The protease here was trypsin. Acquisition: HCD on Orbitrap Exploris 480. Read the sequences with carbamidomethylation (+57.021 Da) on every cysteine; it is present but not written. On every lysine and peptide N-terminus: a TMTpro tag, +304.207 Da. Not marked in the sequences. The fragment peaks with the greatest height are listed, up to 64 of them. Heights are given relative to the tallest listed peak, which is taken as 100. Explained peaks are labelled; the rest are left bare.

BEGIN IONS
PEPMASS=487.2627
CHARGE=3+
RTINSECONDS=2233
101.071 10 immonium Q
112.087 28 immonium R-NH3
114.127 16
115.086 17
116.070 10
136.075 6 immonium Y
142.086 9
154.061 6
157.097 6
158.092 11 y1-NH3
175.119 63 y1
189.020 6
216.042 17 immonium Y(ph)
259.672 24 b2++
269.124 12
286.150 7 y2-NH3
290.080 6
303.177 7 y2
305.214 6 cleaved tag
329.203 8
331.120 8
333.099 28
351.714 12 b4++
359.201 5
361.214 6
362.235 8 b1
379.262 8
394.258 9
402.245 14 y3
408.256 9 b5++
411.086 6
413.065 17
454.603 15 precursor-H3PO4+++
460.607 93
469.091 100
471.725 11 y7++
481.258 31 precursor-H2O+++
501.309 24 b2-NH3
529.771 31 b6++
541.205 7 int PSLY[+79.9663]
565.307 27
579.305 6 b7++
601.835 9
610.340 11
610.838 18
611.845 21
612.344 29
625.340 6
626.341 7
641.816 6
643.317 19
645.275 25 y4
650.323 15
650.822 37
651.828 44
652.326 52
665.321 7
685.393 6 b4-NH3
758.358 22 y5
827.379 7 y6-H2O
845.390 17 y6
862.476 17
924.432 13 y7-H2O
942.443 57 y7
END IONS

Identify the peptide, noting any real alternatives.
GRPSLY[+79.9663]VQR, probability 99%

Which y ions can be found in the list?
y1, y2, y3, y4, y5, y6 and y7.

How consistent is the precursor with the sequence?
Since the calculated m/z is 487.2629, the error works out to -0.4 ppm.